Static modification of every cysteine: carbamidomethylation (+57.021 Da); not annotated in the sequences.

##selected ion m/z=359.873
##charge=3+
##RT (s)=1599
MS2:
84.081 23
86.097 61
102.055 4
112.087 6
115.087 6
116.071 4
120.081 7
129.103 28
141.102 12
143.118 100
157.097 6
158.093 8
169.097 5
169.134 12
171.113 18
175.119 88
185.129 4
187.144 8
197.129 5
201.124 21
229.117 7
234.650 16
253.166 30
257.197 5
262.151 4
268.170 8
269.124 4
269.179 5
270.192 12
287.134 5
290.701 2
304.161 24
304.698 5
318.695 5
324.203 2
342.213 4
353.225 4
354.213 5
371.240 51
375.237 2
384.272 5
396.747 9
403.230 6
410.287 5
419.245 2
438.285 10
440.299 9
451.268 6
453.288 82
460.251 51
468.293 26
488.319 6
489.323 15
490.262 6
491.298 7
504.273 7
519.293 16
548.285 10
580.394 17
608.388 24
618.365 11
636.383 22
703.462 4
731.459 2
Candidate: KVSFGVGVER (99%)
PTMs: none
Calculated monoisotopic mass: 1076.5978 Da
Intensity explained: 26%
Cleavages seen: 5 of 9
Protein: Large ribosomal subunit protein bL19 (rplS, Q0RDP5)
Protein positions: 62-71
Measured neutral mass: 1076.597 Da
Order taken from the database: K1-G5
Identified fragments: 84.08 -> imm(K-NH3), 102.06 -> imm(E), 112.09 -> imm(R-NH3), 120.08 -> imm(F), 158.09 -> y1-NH3, 175.12 -> y1, 287.13 -> y2-NH3, 304.16 -> y2, 403.23 -> y3, 460.25 -> y4, 491.30 -> a5, 519.29 -> b5, 618.37 -> b6
Likely co-fragmented peptide: GLLRPAPPVR (3+), giving 171.11 -> b2, 371.24 -> y3, 440.30 -> b4, 468.29 -> y4, 608.39 -> b6, 636.38 -> y6

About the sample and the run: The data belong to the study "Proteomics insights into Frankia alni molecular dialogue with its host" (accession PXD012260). The sample comes from Frankia alni ACN14a. Recorded for this sample: strain: ACN14a. The protease here was trypsin. Spectra from Q Exactive.